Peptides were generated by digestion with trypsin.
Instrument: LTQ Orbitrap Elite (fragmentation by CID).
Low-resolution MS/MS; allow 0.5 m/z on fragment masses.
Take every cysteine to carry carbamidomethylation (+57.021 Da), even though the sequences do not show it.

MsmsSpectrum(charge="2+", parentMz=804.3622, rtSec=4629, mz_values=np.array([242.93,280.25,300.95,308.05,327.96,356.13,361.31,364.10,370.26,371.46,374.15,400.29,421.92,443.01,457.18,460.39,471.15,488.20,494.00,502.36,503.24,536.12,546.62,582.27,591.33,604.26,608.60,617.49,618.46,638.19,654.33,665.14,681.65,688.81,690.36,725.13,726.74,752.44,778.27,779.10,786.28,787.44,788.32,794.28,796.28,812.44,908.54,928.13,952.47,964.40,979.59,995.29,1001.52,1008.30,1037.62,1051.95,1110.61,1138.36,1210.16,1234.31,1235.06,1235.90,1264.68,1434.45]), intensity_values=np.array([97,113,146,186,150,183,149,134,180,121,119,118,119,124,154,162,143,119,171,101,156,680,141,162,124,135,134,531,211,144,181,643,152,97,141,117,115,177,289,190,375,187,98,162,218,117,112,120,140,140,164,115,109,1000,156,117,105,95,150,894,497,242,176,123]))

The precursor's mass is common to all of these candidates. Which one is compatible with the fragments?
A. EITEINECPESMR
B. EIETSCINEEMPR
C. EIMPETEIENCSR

The answer is C, EIMPETEIENCSR. Matches (b and y ions) = 4 for A, 2 for B and 10 for C.

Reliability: confident, 99%
Fragment ions: 242.93 (b2), 356.13 (b3-H2O), 374.15 (b3), 421.92 (y3), 471.15 (b4), 536.12 (y4), 617.49 (y10^2), 665.14 (y5), 778.27 (y6), 1008.30 (y8), 1234.31 (y10)